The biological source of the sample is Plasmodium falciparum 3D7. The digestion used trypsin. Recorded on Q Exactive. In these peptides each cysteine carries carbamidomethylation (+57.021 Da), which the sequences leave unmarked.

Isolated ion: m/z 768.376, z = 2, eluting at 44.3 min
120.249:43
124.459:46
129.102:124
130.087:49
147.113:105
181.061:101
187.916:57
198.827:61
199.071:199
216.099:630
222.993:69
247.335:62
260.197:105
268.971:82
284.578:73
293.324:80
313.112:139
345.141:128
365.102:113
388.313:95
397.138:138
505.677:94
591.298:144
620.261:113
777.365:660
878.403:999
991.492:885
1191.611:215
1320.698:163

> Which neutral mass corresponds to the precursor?
Multiplying (m/z − 1.00728) by 2 gives a neutral mass of 1534.737 Da.

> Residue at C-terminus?
It is lysine (K).

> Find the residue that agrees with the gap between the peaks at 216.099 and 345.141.
They sit 129.042 apart, and that matches glutamate (E) (residue mass 129.043).

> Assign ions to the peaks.
y(1) +K (147.113); y(2) +I (260.197); y(5) +SED (591.298); y(7) +GE (777.365); y(8) +T (878.403); y(9) +L (991.492); y(11) +SL (1191.611); b(2) +TN (216.099); b(3) +E (345.141); y(1)-H2O (129.102); y(1)-NH3 (130.087); b(2)-NH3 (199.071)

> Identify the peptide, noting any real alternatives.
- TNESLLTGESEDIK, 99%

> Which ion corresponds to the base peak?
That's y(8) at m/z 878.403, in other words the last 8 residues (TGESEDIK), charge 1+.

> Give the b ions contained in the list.
b2 and b3.

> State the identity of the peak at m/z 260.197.
m/z 260.197 represents y(2), namely the last 2 residues (IK), charge 1+.